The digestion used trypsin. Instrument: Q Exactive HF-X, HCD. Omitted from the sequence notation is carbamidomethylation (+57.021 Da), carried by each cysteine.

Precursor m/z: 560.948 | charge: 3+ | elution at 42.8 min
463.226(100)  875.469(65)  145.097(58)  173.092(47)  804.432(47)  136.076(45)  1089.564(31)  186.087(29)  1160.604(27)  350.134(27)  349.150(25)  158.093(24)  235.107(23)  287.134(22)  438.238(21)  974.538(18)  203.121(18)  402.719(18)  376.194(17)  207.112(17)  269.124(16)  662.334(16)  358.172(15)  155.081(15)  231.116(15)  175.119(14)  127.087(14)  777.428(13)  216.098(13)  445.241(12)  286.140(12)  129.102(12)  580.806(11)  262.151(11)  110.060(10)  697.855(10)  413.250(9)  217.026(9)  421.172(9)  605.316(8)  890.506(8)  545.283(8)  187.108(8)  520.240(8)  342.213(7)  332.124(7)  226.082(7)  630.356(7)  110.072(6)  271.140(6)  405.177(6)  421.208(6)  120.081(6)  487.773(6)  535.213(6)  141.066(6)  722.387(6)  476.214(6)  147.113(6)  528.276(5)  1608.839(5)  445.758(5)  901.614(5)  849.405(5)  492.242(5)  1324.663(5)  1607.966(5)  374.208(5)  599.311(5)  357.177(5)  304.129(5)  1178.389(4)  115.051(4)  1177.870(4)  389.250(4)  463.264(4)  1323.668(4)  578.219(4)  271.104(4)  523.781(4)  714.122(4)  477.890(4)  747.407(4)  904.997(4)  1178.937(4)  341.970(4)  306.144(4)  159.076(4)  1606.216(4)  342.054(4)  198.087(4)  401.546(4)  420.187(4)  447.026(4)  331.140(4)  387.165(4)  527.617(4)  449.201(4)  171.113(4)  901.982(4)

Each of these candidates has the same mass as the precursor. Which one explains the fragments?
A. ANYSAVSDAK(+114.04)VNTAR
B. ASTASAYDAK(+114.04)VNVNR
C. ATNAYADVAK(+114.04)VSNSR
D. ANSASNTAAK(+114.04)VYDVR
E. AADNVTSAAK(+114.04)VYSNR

Candidate C, ATNAYADVAK(+114.04)VSNSR. The matched b and y ions number 3 for A, 2 for B, 20 for C, 2 for D and 2 for E.

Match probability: 99%
Matched peaks:
- Y immonium, 136.08
- a2, 145.10
- b2-18, 155.08
- y1-17, 158.09
- int(VA), 171.11
- b2, 173.09
- y1, 175.12
- int(NA), 186.09
- int(VS), 187.11
- int(TN-18), 198.09
- int(AY-28), 207.11
- int(TN), 216.10
- int(AY), 235.11
- y2, 262.15
- b3-18, 269.12
- int(ADV), 286.14
- b3, 287.13
- int(AYA), 306.14
- int(K(+114.04)V), 342.21
- int(NAY), 349.15
- int(YAD), 350.13
- int(ADVA), 357.18
- b4, 358.17
- y3, 376.19
- y6(2+), 402.72
- int(VAK(+114.04)), 413.25
- int(NAYA), 420.19
- int(AYAD), 421.17
- y7(2+), 438.24
- int(YADV), 449.20
- y4, 463.23
- y8(2+), 487.77
- int(DVAK(+114.04)), 528.28
- y9(2+), 545.28
- y10(2+), 580.81
- y11(2+), 662.33
- y12(2+), 697.86
- y6, 804.43
- y7, 875.47
- y8, 974.54
- y9, 1089.56
- y10, 1160.60
- y11, 1323.67
- y11 M+1, 1324.66